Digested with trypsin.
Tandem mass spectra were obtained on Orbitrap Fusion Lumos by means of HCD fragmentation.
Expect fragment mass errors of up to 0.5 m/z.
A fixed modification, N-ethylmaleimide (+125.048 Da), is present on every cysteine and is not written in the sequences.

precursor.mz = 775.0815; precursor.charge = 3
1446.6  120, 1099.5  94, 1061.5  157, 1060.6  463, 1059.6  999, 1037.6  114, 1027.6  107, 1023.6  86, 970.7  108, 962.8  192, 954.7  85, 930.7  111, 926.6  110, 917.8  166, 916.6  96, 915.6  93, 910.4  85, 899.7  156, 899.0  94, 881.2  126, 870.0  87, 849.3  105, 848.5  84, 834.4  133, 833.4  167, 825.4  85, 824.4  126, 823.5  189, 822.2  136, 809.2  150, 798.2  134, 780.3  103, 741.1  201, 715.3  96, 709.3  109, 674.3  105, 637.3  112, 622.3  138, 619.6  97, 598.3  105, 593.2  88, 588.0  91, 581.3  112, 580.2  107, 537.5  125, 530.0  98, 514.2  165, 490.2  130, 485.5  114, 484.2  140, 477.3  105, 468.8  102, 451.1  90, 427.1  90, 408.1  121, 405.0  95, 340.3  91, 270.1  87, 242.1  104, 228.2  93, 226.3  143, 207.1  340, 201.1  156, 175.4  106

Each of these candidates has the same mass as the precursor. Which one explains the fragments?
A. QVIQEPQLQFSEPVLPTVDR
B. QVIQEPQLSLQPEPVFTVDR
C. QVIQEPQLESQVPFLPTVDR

Selected: B, QVIQEPQLSLQPEPVFTVDR. b and y ions matched in the spectrum: 6 for A, 12 for B and 6 for C.

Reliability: 99%
Ions assigned: 175.4 is y1 | 228.2 is b2 | 490.2 is y4 | 581.3 is b5-NH3 | 598.3 is b5 | 637.3 is y5 | 823.5 is b7 | 824.4 is b7 13C | 833.4 is y7 | 917.8 is b16++ | 962.8 is y8 | 1023.6 is b9 | 1059.6 is y9 | 1060.6 is y9 13C